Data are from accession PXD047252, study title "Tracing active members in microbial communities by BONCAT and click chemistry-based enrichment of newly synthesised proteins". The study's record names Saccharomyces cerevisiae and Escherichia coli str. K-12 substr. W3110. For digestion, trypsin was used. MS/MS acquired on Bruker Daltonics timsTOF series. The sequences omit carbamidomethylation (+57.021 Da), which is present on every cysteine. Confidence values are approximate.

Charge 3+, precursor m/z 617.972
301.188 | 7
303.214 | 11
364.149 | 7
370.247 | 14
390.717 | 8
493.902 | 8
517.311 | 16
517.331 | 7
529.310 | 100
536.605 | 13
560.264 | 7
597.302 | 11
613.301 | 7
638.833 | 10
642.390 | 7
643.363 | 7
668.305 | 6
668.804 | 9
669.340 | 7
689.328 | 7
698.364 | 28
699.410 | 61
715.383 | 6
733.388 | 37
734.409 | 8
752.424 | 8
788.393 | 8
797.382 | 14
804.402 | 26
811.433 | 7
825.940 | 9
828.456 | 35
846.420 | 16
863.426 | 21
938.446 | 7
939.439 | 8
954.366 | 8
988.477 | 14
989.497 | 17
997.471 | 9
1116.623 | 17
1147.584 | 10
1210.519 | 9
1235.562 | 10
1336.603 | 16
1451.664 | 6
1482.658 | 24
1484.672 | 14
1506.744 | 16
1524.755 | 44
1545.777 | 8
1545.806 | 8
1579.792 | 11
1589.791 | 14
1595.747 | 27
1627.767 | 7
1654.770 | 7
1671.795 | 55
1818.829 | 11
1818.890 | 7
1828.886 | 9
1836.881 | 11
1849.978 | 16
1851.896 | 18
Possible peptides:
1. AGKLFTDMCEGLPEKR - 99%
Mods: only the fixed ones
Monoisotopic mass: 1850.9019 Da
Protein: Galactoside O-acetyltransferase (lacA, P07464)
Residues: 11-26
Ion assignments:
303.214 y2
529.310 y4
642.390 y5
699.410 y6
828.456 y7
988.477 y8
560.264 y9 2+
668.305 y11 2+
1482.658 y12
1595.747 y13
370.247 b4
517.311 b5
733.388 b7
1210.519 b11
811.433 y7-NH3
715.383 b7-H2O
846.420 b8-H2O
1851.896 precursor
364.149 int(FTD)
668.804 y11 2+ isotope